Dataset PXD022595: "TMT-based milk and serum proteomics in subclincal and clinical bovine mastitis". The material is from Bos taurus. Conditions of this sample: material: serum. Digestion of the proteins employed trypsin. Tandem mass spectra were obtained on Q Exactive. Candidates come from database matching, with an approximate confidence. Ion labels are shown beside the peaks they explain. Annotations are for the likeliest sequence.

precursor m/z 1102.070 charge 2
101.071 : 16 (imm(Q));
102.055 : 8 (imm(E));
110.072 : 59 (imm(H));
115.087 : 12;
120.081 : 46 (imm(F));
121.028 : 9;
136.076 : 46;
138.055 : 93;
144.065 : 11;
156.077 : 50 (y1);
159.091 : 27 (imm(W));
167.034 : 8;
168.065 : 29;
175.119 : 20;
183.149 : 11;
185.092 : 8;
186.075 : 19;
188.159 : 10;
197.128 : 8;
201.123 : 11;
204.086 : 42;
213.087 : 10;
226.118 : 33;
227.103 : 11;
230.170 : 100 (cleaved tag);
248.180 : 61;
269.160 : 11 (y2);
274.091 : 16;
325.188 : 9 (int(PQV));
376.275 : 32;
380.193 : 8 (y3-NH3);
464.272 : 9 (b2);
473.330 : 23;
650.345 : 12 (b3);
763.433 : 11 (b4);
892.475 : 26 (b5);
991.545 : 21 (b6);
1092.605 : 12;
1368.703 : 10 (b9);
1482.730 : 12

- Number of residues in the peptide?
  A total of 16 residues.

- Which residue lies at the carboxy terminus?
  Residue: histidine (H).

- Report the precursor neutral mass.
  2202.125 Da, i.e. (m/z − 1.00728) × 2.

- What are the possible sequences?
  {"(tmt)-FSWIEVTFENPQVQIH": 0.99}